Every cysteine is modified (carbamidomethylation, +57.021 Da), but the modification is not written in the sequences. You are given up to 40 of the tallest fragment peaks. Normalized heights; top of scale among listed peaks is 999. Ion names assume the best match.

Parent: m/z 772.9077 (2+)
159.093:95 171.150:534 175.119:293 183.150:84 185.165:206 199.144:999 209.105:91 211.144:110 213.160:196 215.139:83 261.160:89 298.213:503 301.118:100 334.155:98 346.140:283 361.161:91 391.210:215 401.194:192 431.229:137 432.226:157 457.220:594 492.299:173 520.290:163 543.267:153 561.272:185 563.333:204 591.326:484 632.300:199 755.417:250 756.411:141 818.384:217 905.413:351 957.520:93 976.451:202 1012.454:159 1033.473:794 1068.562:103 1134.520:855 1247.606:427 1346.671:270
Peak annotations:
b2: 199.144
y10: 1134.520
y9: 1033.473
a2: 171.150
b3: 298.213
y11: 1247.606
y7: 905.413
y1: 175.119
y12: 1346.671
y6: 818.384
int. VL-CO: 185.165
y8: 976.451
y5: 632.300
int. VL: 213.160
Imm-W: 159.093
int. LT: 215.139
Proposed peptide: VVVLTGASWAEQER
Confidence: confident, 99%
PTMs: none | Molecular formula: C68H109N19O22 | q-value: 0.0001 | Residues the ladder does not order: A10-E13

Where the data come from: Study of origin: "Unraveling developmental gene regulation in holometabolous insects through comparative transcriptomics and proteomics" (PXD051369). The sample under study is from Bombyx mori. Sample conditions: material: whole animal; time: egg, freshly laid (white); stage: egg. Proteins were subjected to digestion with trypsin. Fragmentation: HCD; instrument: Orbitrap Exploris 480.